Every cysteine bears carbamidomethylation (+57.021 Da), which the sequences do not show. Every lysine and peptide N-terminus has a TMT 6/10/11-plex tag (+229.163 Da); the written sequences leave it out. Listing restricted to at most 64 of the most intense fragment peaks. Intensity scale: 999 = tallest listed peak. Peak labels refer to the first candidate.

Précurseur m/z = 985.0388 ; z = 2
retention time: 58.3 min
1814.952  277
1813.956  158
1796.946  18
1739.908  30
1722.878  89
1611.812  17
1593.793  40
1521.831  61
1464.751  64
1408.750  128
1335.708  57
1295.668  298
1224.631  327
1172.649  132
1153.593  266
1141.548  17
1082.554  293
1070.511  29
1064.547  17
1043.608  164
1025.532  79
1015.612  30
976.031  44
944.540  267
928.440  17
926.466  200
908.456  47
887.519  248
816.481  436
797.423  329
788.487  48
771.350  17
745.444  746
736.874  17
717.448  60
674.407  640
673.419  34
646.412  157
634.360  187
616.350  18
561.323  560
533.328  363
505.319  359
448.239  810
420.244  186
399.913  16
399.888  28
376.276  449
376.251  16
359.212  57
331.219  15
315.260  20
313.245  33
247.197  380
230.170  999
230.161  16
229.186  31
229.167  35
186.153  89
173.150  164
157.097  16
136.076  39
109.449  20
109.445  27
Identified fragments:
tag ion	230.170
b1	448.239
b4	745.444
b3	674.407
b2	561.323
y1	376.276
b5	816.481
a2	533.328
y2	505.319
y4	797.423
y9	1224.631
y10	1295.668
y7	1082.554
b7	944.540
y8	1153.593
b6	887.519
y5	926.466
y3	634.360
a1	420.244
b8	1043.608
a3	646.412
b9	1172.649
y11	1408.750
y6	1025.532
b11	1464.751
y12	1521.831
a4	717.448
b10	1335.708
a5	788.487
y5-H2O	908.456
p-H2O++	976.031
b12	1593.793
imm(Y)	136.076
a8	1015.612
y3-H2O	616.350
y7-H2O	1064.547
int(GV)	157.097
Best match: W(+31.99)LLAAAGVEYEEK - very likely, 90%
Modifications: dioxidation on W1 | Chemical formula: C85[13C]8H143N17[15N]2O27 | Mass error: +1.0 ppm | Intensity explained: 85% | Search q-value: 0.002 | Residues whose order the peaks leave open: none

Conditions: The sample under study is from Rattus norvegicus. Thermal proteome profiling is applied to tissues from animals dosed with the histone deacetylase inhibitor panobinostat, and to whole blood, to map proteome-wide thermal stability and organ-specific target and off-target engagement. Samples heated across a temperature range are multiplexed with TMT10 labels, so each run holds several temperature points. Proteins were cut into peptides with trypsin. Instrument: Q Exactive (fragmentation by HCD).